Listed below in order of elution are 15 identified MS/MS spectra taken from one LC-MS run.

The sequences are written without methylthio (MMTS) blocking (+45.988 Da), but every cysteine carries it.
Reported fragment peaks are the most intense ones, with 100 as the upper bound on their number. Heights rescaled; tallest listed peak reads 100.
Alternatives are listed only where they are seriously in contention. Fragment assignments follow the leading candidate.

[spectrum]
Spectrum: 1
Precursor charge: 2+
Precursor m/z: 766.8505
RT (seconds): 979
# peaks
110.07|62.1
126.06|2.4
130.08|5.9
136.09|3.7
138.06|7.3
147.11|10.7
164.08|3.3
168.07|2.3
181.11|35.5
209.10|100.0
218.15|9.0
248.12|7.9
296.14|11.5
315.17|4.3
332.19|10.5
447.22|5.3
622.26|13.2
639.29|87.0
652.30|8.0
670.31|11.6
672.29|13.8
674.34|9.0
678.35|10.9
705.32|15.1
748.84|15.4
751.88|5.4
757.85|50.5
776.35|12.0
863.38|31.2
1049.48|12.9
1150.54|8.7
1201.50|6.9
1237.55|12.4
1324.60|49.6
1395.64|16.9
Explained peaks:
mz,ion
209.10,b2
110.07,Imm-H
757.85,precursor-H2O++
1324.60,y14
181.11,a2
863.38,y9
1395.64,y15
705.32,y7
1049.48,y11
1237.55,y13
776.35,y8
670.31,b7
296.14,b3
147.11,y1
332.19,y3
218.15,y2
1150.54,y12
652.30,b7-H2O
1201.50,b13
130.08,y1-NH3
447.22,y4
315.17,y3-NH3
Putative peptide: HASSTSVSAGSNDNAK
Est. probability: 99%
Protein's organism: Gallus gallus

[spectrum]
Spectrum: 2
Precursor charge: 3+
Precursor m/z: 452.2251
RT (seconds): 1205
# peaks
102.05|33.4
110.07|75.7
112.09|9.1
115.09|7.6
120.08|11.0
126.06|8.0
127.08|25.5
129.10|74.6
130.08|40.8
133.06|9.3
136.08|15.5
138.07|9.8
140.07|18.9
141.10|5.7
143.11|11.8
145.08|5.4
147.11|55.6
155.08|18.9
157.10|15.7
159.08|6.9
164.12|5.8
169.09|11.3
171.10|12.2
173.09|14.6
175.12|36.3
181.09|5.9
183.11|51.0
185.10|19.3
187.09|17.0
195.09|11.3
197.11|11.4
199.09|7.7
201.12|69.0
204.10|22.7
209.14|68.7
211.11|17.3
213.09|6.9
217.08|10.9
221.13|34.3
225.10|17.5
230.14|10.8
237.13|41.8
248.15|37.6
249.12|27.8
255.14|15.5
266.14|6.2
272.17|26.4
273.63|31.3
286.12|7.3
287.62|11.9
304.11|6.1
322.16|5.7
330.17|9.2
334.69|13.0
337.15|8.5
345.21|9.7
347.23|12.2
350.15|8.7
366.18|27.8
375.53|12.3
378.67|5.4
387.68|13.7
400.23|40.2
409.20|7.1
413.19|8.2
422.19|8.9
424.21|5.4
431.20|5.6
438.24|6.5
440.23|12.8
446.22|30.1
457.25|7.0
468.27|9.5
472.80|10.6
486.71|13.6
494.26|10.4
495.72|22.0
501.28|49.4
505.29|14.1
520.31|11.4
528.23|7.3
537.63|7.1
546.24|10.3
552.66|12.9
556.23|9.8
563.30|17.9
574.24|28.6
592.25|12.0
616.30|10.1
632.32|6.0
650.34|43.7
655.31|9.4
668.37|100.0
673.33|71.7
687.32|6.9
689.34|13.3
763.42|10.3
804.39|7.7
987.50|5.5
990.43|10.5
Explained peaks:
mz,ion
110.07,Imm-H
147.11,y1
650.34,y6
130.08,y1-NH3
102.05,a1
446.22,precursor-H2O+++
574.24,b5-H2O
495.72,b9-H2O++
563.30,y5
387.68,b7-H2O++
375.53,y10+++
347.23,y3
592.25,b5
287.62,b5-H2O++
990.43,b9-H2O
494.26,y9++
763.42,y7
330.17,internal-EVT
350.15,b3-H2O
687.32,b6-H2O
304.11,internal-SSE
632.32,y6-H2O
431.20,b8-H2O++
987.50,y9
Putative peptide: ETHSHLSSEVTK
Est. probability: 99%

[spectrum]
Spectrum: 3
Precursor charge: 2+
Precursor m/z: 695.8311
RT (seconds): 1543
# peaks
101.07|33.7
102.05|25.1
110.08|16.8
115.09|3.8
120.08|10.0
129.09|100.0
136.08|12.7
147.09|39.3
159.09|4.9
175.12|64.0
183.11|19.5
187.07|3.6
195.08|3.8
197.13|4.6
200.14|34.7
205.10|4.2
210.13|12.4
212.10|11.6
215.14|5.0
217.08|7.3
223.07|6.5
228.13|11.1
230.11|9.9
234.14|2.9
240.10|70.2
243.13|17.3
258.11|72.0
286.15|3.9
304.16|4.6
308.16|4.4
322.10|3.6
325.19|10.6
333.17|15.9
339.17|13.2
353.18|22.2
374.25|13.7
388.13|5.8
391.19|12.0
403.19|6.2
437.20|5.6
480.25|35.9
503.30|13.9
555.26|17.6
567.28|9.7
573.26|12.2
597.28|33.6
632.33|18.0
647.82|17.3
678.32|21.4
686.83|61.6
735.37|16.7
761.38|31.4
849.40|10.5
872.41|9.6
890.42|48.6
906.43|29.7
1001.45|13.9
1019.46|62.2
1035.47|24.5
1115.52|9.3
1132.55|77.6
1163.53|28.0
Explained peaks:
mz,ion
175.12,y1
686.83,precursor-H2O++
200.14,a2
906.43,y9
1163.53,y11
102.05,Imm-E
1035.47,y10
735.37,y7
339.17,b3-NH3
210.13,b2-H2O
573.26,y11-H2O++
391.19,y3
228.13,b2
849.40,y8
304.16,y2
286.15,y2-H2O
Putative peptide: QVQEGNGSSLSER
Est. probability: 98%
Probably mixed in: EQLEEEEEAKR (2+, m/z 695.33): y3 374.25, y4 503.30, y5 632.33, y6 761.38, y7 890.42, y8 1019.46, y9 1132.55

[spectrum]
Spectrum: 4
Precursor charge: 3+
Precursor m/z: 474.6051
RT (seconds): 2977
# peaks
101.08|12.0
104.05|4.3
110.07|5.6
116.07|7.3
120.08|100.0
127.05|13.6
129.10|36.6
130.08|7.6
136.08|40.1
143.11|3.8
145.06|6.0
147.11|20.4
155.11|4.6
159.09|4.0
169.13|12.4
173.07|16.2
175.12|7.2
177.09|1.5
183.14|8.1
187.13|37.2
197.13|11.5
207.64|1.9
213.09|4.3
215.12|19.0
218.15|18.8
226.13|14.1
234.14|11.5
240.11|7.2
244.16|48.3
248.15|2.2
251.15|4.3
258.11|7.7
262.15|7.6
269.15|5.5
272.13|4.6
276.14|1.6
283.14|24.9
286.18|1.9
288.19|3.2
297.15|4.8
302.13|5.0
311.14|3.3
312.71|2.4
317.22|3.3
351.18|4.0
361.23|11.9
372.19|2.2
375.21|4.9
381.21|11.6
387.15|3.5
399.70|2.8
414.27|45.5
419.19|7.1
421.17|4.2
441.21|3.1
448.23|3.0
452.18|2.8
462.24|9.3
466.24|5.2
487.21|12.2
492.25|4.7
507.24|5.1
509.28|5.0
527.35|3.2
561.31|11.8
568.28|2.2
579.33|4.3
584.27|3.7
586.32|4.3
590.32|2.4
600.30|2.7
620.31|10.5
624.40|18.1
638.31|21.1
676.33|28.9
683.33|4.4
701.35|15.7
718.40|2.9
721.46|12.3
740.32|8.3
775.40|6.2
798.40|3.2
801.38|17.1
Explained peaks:
mz,ion
414.27,y4
218.15,y2
624.40,y6
701.35,b6
721.46,y7
361.23,y7++
197.13,b2-H2O
683.33,b6-H2O
586.32,b5
351.18,b6++
317.22,y3
527.35,y5
798.40,b7
448.23,b8++
399.70,b7++
312.71,y6++
207.64,y4++
Putative peptide: TLKENDPPIPVAK
Est. probability: 99%

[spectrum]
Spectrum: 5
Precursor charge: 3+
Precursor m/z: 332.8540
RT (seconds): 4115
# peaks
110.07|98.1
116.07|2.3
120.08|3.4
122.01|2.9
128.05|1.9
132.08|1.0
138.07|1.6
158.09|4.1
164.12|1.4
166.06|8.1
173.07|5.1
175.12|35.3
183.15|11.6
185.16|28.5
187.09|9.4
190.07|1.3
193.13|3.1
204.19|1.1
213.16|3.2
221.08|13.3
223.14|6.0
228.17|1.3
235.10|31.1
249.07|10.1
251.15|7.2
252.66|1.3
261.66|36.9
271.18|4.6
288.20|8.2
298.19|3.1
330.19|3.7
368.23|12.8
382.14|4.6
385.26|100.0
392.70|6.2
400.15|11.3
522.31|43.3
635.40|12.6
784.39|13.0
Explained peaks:
mz,ion
385.26,y3
110.07,Imm-H
522.31,y4
261.66,y4++
175.12,y1
185.16,a2
784.39,y6
368.23,y3-NH3
635.40,y5
400.15,internal-CIH
288.20,y2
251.15,internal-IH
392.70,y6++
271.18,y2-NH3
158.09,y1-NH3
213.16,b2
193.13,y3++
Putative peptide: LVCIHPIR
Est. probability: 99%

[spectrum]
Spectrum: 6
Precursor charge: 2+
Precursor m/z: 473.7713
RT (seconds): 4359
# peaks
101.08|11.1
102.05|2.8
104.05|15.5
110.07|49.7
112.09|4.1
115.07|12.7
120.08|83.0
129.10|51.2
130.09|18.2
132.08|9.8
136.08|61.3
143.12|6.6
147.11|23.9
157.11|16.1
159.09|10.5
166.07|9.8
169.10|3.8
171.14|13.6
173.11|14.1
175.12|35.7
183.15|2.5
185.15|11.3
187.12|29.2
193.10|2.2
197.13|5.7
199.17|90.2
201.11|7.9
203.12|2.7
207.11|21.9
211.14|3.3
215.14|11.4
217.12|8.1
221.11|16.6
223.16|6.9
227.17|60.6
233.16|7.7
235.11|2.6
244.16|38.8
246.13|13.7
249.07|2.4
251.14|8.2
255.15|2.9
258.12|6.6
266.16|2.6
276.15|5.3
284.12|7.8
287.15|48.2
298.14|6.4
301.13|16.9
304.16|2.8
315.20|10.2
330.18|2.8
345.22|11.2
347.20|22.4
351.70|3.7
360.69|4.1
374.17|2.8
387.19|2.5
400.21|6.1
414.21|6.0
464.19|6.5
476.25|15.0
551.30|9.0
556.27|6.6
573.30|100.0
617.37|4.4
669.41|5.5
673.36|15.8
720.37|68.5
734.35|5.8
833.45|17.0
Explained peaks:
mz,ion
573.30,y5
120.08,Imm-F
720.37,y6
287.15,y5++
175.12,y1
347.20,y3
833.45,y7
157.11,y1-H2O
476.25,y4
556.27,y5-NH3
298.14,internal-PEA
360.69,y6++
112.09,Imm-R-NH3
374.17,internal-FPE
330.18,y3-NH3
Putative peptide: ILFPEATR
Est. probability: 99%
Protein's organism: Gallus gallus

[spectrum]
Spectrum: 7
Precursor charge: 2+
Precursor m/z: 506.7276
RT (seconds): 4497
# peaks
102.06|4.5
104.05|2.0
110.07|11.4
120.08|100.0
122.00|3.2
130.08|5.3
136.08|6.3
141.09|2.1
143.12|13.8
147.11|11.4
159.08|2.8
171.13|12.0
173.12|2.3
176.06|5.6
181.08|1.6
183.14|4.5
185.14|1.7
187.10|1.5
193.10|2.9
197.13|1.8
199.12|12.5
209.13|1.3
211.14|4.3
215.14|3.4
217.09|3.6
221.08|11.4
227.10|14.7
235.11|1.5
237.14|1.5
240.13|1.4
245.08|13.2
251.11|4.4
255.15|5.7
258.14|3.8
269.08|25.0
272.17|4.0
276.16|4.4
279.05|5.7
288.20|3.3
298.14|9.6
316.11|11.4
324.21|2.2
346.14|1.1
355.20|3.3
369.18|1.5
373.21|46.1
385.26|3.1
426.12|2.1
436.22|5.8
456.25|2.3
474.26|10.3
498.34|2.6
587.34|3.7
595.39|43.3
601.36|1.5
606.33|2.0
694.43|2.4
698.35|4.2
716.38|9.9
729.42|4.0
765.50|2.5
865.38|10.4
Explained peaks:
mz,ion
120.08,Imm-F
373.21,y3
269.08,a2
147.11,y1
865.38,y7
474.26,y4
716.38,y6
102.06,Imm-E
276.16,y2
258.14,y2-H2O
587.34,y5
215.14,internal-LT
355.20,y3-H2O
456.25,y4-H2O
426.12,b3
197.13,internal-LT-H2O
Putative peptide: FCELTPEK
Est. probability: 99%
Protein's organism: Gallus gallus
Probably mixed in: EDAVPILPR (2+, m/z 505.29): y2 272.17, b3 316.11, y3 385.26, y4 498.34, y5 595.39, y7 765.50

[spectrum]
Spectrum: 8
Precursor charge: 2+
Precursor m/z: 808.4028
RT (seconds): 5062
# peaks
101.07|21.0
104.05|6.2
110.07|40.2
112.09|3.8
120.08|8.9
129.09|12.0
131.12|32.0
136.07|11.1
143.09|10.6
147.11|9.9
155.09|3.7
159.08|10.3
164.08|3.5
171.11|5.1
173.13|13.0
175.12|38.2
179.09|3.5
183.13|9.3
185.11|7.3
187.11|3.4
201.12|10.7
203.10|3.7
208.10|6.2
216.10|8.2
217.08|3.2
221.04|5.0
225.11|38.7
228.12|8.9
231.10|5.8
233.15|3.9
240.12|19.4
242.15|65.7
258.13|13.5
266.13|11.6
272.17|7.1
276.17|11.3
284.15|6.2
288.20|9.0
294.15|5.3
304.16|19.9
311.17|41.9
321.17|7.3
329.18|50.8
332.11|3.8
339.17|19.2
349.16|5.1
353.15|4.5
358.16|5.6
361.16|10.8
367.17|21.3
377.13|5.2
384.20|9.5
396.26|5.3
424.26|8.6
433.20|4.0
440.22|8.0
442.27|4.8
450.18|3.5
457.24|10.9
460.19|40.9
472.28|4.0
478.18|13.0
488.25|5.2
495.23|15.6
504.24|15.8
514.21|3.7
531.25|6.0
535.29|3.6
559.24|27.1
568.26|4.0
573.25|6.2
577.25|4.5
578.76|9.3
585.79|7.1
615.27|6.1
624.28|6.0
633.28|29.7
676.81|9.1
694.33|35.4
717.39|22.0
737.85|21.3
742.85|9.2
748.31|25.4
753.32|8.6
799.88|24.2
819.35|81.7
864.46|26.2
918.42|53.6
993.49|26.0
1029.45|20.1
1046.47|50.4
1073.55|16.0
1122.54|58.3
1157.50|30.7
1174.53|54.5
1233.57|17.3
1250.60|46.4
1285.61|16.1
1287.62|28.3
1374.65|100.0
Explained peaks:
mz,ion
1374.65,y12
819.35,y7
242.15,b2
1174.53,y10
918.42,y8
329.18,b3
1046.47,y9
311.17,b3-H2O
175.12,y1
1157.50,y10-NH3
633.28,y5
1287.62,y11
748.31,y6
799.88,precursor-NH3++
101.07,Imm-Q
1029.45,y9-NH3
304.16,y2
504.24,y4
173.13,internal-SL-CO
457.24,internal-QSLQ
201.12,internal-SL
578.76,y10-H2O++
742.85,y13-H2O++
424.26,b4-H2O
216.10,internal-QS
615.27,y5-H2O
112.09,Imm-R-NH3
Putative peptide: IQSLQQVADEAEER
Est. probability: 99%

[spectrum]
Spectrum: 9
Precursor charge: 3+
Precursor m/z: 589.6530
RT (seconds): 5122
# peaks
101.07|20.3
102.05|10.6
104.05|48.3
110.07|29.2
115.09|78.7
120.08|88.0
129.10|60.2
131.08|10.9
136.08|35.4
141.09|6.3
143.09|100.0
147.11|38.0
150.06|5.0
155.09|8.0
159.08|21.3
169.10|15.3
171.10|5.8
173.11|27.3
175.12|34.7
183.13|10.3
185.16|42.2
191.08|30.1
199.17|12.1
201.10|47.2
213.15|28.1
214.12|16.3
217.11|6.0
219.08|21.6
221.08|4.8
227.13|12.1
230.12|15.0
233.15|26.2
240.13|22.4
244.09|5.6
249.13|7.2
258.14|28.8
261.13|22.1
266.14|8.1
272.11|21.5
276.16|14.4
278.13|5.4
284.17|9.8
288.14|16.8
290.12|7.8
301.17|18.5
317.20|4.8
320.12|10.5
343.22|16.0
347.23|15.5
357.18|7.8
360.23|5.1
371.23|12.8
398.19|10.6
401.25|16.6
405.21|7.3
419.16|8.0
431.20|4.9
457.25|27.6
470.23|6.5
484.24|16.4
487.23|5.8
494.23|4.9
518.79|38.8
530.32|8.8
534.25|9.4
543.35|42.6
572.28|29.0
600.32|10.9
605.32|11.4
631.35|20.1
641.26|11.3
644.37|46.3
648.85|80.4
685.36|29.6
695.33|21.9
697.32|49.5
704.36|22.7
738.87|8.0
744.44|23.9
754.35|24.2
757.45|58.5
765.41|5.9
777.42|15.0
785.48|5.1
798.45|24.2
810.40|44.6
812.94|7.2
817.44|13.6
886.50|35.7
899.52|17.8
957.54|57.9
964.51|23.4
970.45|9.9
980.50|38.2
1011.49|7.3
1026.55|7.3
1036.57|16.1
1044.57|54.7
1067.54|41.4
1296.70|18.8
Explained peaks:
mz,ion
648.85,y11++
115.09,a2
129.10,y1-H2O
543.35,y5
518.79,y9++
147.11,y1
136.08,Imm-Y
110.07,Imm-H
754.35,internal-PYHNEI
1296.70,y11
899.52,y8
214.12,b3
1036.57,y9
347.23,y3
777.42,y14++
600.32,y10++
357.18,internal-NEI
812.94,y15++
785.48,y7
494.23,internal-HNEI
Putative peptide: AAASGIPYHNEIPVSLK
Est. probability: 99%
Protein's organism: Gallus gallus
Probably mixed in: MSAEINEIIR (2+, m/z 588.31): y1 175.12, b2 219.08, b3 290.12, b4 419.16, y5 644.37, y6 757.45, y7 886.50, y8 957.54, y9 1044.57

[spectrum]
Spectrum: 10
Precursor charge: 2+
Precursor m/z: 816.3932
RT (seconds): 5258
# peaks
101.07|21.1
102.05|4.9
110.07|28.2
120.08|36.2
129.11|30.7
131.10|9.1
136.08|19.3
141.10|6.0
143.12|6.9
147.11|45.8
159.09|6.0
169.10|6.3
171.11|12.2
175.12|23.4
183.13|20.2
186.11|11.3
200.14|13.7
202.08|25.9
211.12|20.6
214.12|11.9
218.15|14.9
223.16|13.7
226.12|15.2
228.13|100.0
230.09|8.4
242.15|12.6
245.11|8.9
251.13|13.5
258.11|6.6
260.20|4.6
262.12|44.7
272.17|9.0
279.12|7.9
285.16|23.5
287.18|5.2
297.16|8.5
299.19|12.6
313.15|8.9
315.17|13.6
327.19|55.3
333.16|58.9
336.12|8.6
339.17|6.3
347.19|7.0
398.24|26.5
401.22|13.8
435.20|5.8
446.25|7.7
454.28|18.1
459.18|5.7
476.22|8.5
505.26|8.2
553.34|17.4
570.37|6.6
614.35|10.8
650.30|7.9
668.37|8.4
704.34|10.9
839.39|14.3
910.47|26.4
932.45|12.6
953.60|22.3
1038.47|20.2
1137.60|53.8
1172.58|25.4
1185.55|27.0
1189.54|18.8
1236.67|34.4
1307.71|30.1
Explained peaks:
mz,ion
202.08,b2
101.07,Imm-Q
1189.54,y10
218.15,y2
200.14,y2-H2O
315.17,b3
932.45,y8
704.34,y6
297.16,b3-H2O
650.30,y11-H2O++
446.25,y4
347.19,y3
287.18,a3
Putative peptide: NSLQEQLDEEVEAK
Est. probability: 90%
Protein's organism: Gallus gallus

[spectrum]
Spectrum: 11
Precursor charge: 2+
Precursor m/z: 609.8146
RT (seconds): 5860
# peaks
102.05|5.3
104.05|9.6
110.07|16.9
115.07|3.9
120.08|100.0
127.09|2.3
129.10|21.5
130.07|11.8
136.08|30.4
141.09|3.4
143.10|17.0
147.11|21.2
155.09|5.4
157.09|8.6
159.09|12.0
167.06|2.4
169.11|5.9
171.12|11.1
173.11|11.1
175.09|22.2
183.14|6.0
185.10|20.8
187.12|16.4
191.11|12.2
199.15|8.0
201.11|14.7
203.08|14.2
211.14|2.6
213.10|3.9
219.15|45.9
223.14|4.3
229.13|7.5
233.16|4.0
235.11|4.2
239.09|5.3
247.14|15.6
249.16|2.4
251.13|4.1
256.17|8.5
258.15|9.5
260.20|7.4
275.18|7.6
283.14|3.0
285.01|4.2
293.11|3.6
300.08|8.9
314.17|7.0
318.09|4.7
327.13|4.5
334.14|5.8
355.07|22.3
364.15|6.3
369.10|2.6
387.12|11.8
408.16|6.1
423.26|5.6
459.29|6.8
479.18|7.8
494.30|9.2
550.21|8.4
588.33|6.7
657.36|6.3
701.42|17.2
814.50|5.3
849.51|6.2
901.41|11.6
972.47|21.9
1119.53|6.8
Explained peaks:
mz,ion
129.10,y1-H2O
701.42,y6
387.12,b4-H2O
258.15,y2-NH3
300.08,b3-H2O
459.29,y4
588.33,y5
814.50,y7
318.09,b3
Putative peptide: DSDSILEAIQK
Est. probability: 90%
Protein's organism: Gallus gallus

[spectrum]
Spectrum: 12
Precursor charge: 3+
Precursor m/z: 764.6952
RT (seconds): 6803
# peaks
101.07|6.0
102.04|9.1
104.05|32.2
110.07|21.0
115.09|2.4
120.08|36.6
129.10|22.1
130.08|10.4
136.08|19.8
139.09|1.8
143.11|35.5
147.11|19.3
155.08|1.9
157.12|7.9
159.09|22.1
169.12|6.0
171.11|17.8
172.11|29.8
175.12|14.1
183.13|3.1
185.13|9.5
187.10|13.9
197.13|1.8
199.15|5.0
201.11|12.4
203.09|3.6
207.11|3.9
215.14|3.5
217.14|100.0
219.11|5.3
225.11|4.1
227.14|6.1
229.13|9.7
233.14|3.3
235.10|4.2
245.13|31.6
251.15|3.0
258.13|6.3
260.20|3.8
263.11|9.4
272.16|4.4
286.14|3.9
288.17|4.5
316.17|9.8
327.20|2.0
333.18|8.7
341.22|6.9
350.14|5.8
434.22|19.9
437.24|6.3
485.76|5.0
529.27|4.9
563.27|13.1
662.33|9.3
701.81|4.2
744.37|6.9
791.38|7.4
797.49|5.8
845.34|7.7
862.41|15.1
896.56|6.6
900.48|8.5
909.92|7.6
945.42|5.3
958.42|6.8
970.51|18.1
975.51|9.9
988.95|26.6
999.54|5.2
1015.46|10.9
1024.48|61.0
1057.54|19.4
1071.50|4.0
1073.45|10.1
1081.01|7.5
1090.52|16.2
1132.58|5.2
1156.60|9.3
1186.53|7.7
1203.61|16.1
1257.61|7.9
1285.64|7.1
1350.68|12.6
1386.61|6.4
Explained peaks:
mz,ion
217.14,a2
1024.48,y19++
120.08,Imm-F
104.05,Imm-M
245.13,b2
988.95,y18++
110.07,Imm-H
434.22,y4
1090.52,y10
1203.61,y11
862.41,y8
563.27,y5
1350.68,y12
1015.46,y19-H2O++
130.08,y1-NH3
975.51,y9
316.17,b3
185.13,internal-LA
662.33,y6
333.18,y3
909.92,y16++
1081.01,y20++
791.38,y7
744.37,y13++
288.17,a3
272.16,internal-LAS
Putative peptide: MLASASEDHFIDIAEVETGEK
Est. probability: 99%

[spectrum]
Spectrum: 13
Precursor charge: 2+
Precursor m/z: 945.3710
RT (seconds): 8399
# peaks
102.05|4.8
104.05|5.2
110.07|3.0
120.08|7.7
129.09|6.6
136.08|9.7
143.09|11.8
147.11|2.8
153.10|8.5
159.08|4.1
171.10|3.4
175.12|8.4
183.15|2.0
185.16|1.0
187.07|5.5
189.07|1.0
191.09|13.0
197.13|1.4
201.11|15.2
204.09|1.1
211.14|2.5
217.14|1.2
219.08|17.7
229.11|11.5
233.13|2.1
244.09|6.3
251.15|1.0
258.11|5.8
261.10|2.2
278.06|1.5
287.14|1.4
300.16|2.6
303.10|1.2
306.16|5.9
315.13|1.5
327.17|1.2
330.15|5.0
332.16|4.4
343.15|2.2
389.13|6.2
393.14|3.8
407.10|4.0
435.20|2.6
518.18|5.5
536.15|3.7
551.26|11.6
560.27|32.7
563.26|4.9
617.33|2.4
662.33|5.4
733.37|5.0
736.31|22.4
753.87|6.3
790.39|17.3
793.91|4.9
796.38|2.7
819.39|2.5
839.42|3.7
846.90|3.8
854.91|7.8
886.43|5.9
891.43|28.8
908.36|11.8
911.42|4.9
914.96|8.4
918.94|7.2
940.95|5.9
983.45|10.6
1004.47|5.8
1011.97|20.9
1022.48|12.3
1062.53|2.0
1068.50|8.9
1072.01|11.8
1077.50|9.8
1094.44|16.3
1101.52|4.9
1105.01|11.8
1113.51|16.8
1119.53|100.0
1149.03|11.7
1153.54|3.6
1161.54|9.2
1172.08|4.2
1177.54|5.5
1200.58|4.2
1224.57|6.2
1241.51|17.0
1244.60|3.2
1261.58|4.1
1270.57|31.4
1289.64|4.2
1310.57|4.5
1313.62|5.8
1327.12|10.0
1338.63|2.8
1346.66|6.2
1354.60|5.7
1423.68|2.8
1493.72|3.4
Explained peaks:
mz,ion
736.31,y6
1241.51,y10
1094.44,y9
908.36,y8
175.12,y1
120.08,Imm-F
1354.60,y11
102.05,a1
407.10,b3
536.15,b4
Putative peptide: ECQELFWGDPSVECR
Est. probability: 90%
Protein's organism: Gallus gallus

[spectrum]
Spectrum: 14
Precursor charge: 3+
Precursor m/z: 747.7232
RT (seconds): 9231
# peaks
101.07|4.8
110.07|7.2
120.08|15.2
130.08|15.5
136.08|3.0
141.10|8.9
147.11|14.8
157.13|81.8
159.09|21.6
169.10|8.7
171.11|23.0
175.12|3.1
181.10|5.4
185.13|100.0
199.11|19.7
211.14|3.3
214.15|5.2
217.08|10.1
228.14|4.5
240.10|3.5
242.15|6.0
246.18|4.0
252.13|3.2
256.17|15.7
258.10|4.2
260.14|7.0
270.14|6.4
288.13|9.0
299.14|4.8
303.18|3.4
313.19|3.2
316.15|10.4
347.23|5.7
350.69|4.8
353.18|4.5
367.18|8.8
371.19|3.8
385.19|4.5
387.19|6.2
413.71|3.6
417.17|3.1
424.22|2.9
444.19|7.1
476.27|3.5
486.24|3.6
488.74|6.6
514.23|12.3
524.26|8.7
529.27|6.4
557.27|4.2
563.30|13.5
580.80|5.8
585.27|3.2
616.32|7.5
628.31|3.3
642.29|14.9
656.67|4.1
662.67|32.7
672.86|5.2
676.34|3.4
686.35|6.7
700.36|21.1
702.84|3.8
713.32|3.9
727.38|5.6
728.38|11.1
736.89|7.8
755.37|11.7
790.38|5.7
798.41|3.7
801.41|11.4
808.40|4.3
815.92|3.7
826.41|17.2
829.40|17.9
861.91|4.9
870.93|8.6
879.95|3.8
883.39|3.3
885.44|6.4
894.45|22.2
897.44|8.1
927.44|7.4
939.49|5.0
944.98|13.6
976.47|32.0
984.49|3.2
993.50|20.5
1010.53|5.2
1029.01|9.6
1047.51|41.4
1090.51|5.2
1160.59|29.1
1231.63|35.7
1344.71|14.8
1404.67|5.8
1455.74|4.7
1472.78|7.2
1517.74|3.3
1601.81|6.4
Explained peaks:
mz,ion
185.13,b2
157.13,a2
1047.51,y9
1231.63,y11
662.67,y17+++
976.47,y8
1160.59,y10
894.45,y15++
159.09,Imm-W
700.36,y6
993.50,y17++
829.40,y7
256.17,b3
120.08,Imm-F
642.29,internal-PTWEQ
147.11,y1
1344.71,y12
944.98,y16++
563.30,y5
514.23,internal-PTWE
755.37,internal-PTWEQL
801.41,y14++
728.38,y13-NH3++
217.08,internal-SE
288.13,internal-TW
141.10,internal-AP-CO
367.18,internal-PTW-H2O
524.26,y9++
169.10,internal-AP
736.89,y13++
616.32,y11++
110.07,Imm-H
1472.78,y13
444.19,internal-WEQ
260.14,internal-TW-CO
686.35,y18+++
488.74,y8++
1601.81,y14
270.14,internal-APT
242.15,internal-QL
580.80,y10++
347.23,y3
672.86,y12++
1010.53,b9
214.15,internal-QL-CO
350.69,y6++
101.07,Imm-Q
1455.74,y13-NH3
385.19,internal-PTW
353.18,internal-EQL-H2O
557.27,internal-WEQL
246.18,y2
371.19,internal-EQL
476.27,y4
313.19,internal-QLA
252.13,internal-APT-H2O
984.49,y17-H2O++
417.17,internal-TWE
Putative peptide: ALAPTWEQLALAFEHSETVK
Est. probability: 99%

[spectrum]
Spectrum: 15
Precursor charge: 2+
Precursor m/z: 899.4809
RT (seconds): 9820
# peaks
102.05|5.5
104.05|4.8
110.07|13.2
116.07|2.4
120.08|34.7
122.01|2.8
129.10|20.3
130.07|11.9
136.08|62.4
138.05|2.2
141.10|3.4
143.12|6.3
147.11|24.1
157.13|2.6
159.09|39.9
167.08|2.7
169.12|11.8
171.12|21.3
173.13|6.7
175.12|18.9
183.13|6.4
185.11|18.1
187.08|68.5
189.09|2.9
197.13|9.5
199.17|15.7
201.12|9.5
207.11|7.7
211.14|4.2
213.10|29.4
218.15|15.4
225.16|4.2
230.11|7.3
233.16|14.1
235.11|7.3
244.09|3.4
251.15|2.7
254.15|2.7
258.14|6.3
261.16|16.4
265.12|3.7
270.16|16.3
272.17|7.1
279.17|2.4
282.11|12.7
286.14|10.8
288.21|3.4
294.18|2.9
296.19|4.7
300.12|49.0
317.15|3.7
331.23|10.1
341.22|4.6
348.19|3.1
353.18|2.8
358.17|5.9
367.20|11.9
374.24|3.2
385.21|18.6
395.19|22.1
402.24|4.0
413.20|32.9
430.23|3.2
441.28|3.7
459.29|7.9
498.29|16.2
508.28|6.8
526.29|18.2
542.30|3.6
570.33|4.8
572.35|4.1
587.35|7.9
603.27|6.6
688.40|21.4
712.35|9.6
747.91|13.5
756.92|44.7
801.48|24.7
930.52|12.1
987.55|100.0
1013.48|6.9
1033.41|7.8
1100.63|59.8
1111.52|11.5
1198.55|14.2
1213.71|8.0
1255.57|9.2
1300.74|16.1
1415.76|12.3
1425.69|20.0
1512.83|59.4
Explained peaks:
mz,ion
987.55,y9
1100.63,y10
1512.83,y14
300.12,internal-PDS
756.92,y14++
413.20,internal-PDSL
801.48,y7
147.11,y1
688.40,y6
526.29,internal-PDSLL
1300.74,y12
218.15,y2
747.91,y14-H2O++
282.11,internal-PDS-H2O
1415.76,y13
930.52,y8
286.14,b3
331.23,y3
201.12,y2-NH3
1213.71,y11
587.35,y5
459.29,y4
258.14,a3
358.17,internal-TQQ
102.05,Imm-E
570.33,y5-NH3
441.28,y4-H2O
542.30,y10-NH3++
Putative peptide: DAVPDSLLGELTQQLAK
Est. probability: 99%
Protein's organism: Gallus gallus

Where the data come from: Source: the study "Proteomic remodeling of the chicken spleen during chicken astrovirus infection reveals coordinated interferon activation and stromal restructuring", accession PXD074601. Taxonomy: Gallus gallus. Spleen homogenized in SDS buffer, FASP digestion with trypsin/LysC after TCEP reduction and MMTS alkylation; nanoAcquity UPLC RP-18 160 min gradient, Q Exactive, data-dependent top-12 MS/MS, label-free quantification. Recorded for this sample: strain: specific-pathogen-free White Leghorn; material: spleen; time: 4 days post-infection. The protease used was trypsin. Spectrometer: Q Exactive.